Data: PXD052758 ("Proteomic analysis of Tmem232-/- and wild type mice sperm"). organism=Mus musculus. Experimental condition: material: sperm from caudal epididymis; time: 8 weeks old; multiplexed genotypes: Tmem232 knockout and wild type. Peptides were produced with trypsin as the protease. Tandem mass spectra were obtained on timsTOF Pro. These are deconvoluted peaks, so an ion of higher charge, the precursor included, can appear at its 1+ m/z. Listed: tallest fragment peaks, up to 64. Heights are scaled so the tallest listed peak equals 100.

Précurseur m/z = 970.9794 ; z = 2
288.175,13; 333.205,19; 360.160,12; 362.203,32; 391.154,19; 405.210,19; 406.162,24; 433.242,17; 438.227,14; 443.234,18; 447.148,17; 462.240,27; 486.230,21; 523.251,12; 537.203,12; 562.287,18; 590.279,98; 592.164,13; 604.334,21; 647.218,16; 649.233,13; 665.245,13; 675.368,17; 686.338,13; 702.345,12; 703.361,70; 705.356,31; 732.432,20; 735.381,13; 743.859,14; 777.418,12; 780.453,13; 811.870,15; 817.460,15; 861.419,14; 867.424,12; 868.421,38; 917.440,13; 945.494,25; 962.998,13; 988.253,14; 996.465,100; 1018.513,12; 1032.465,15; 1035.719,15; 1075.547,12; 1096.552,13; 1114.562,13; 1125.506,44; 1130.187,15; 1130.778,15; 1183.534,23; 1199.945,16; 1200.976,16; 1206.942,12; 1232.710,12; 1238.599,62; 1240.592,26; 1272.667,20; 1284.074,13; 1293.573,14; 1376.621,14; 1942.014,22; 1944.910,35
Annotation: 362.203 (y3), 867.424 (y7), 996.465 (y8), 1125.506 (y9), 1238.599 (y10), 590.279 (b5), 703.361 (b6), 945.494 (b8), 686.338 (y6-H2O), 443.234 (b4-H2O), 562.287 (a5), 675.368 (a6), 406.162 (internal FEE)
Best hit: ALFEEILEEYNEVNTK
ID confidence: 90%
Alternatives: none in contention
Chemical formula: C87H133N19O31; Mass error: +1.4 ppm; Matched intensity: 39%; Cleavages seen: 6 of 15; Precursor neutral mass: 1939.944 Da; Order taken from the database: A1-E5, Y10-V13, N14-K16